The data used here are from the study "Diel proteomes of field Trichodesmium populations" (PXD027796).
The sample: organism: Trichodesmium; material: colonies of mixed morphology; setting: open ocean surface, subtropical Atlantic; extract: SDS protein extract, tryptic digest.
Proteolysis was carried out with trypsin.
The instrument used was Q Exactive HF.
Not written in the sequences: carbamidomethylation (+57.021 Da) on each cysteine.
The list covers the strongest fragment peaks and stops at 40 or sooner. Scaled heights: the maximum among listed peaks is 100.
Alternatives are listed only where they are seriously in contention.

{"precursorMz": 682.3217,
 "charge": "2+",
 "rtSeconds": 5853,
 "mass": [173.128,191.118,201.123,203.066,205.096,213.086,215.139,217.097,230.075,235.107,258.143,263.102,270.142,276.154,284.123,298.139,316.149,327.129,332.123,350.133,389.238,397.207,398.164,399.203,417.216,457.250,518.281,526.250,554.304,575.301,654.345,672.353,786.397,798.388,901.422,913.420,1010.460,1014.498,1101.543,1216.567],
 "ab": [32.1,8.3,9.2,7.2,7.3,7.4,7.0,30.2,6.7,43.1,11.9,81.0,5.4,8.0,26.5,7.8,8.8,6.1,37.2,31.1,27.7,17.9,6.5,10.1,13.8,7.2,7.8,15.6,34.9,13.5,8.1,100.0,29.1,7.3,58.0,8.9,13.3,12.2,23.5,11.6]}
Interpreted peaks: 276.15: y2 +EK, 389.24: y3 +L, 518.28: y4 +E, 575.30: y5 +G, 672.35: y6 +P, 786.40: y7 +N, 901.42: y8 +D, 1014.50: y9 +I, 1101.54: y10 +S, 1216.57: y11 +D, 263.10: b2 +FD, 350.13: b3 +S, 258.14: y2-H2O, 654.35: y6-H2O, 332.12: b3-H2O, 235.11: a2, 173.13: internal-SI-CO, 201.12: internal-SI, 203.07: internal-DS, 230.08: internal-DN, 284.12: internal-PGE, 298.14: internal-DSI-H2O, 316.15: internal-DSI, 327.13: internal-DNP, 397.21: internal-PGEL, 398.16: internal-NPGE, 526.25: internal-PGELE
Interpretation: FDSIDNPGELEK (prob. 99%)
PTMs: none
Molecular formula: C59H90N14O23
Precursor neutral mass: 1362.629 Da
Residues the ladder does not order: E11-K12